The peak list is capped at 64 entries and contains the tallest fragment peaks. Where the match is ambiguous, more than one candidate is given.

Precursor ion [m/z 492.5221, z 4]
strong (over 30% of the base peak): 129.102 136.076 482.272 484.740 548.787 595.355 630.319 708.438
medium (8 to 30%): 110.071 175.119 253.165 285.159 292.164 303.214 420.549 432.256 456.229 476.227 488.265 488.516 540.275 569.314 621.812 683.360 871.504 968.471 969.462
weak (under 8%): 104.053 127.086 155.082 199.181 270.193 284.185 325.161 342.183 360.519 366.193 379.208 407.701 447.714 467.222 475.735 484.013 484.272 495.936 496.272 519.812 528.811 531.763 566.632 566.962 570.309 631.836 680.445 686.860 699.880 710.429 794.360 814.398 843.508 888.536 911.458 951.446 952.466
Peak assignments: 595.36 b5, 484.74 y8^2, 548.79 y9^2, 708.44 b6, 482.27 b4, 630.32 y10^2, 136.08 imm(Y), 488.27 p-17^4, 871.50 b7, 488.52 p-17^4 isotope, 968.47 y8, 303.21 y2, 476.23 y8-17^2, 175.12 y1, 456.23 y7^2, 432.26 y3, 540.28 y9-17^2, 110.07 imm(H), 683.36 y5, 569.31 y4, 420.55 y10^3, 292.16 internal YK, 285.16 y4^2, 621.81 y10-17^2, 253.17 b2-17, 680.45 a6, 843.51 a7, 686.86 y11^2, 911.46 y7, 270.19 b2, 814.40 y6, 366.19 y9^3, 528.81 b9^2, 496.27 y12^3 isotope, 495.94 y12^3, 407.70 y6^2, 699.88 b12^2, 951.45 y8-17, 566.96 y14^3 isotope, 342.18 y5^2, 519.81 b9-18^2, 447.71 y7-17^2, 566.63 y14^3, 155.08 internal GP, 475.74 y8-18^2, 127.09 b2-17^2, 104.05 imm(M)
Call: LRPDLIYKGPMNHEKR, probability 0.99
Formula: C87H143N27O23S | Calculated monoisotopic mass: 1966.0571 Da | Error: +1.1 ppm | Explained intensity: 87% | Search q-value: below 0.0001 | Protein's organism: Akkermansia muciniphila

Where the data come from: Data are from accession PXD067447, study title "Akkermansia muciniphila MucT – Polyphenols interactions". Organism: Akkermansia muciniphila ATCC BAA-835. Digest: trypsin. Instrument: Orbitrap Exploris 480 (fragmentation by HCD).